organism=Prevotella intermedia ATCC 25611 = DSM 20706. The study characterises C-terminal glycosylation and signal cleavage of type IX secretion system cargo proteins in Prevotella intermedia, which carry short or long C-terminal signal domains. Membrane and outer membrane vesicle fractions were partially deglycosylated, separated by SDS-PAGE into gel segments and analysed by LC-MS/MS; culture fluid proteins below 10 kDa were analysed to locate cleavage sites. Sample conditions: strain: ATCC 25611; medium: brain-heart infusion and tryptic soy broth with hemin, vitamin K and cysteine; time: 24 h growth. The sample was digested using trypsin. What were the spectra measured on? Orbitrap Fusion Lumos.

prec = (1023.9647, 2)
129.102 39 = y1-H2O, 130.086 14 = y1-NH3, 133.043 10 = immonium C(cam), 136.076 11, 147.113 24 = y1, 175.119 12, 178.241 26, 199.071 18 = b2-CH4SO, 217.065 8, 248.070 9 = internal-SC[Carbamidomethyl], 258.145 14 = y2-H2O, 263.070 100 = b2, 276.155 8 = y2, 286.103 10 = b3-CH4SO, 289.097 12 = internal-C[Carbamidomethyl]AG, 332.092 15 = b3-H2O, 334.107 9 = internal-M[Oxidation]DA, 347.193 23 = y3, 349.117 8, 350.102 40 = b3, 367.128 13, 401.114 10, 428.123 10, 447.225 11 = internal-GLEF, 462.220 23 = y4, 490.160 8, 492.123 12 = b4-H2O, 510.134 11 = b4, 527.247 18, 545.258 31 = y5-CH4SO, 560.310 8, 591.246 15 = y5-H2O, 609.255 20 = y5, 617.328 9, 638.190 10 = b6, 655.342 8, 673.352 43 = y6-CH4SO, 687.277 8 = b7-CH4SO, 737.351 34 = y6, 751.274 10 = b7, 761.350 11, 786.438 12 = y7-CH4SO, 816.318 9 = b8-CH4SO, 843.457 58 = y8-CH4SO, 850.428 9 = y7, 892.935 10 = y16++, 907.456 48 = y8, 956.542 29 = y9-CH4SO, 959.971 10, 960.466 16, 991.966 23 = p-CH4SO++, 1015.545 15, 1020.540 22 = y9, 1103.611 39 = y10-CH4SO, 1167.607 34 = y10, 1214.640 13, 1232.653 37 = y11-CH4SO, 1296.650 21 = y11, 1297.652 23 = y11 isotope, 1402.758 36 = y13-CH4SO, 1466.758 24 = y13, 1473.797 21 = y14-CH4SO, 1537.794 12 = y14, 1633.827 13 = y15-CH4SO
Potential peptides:
#1 M[Oxidation]DSC[Carbamidomethyl]AGLEFLGIKM[Oxidation]DAEK - firm
PTMs: oxidation on M1, carbamidomethylation on C4 and oxidation on M14
Chemical formula: C85H139N21O31S3
Matched intensity: 83%
Bond coverage: 16 of 17
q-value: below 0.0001
Neutral mass: 2045.915 Da
Order taken from the database: M1-D2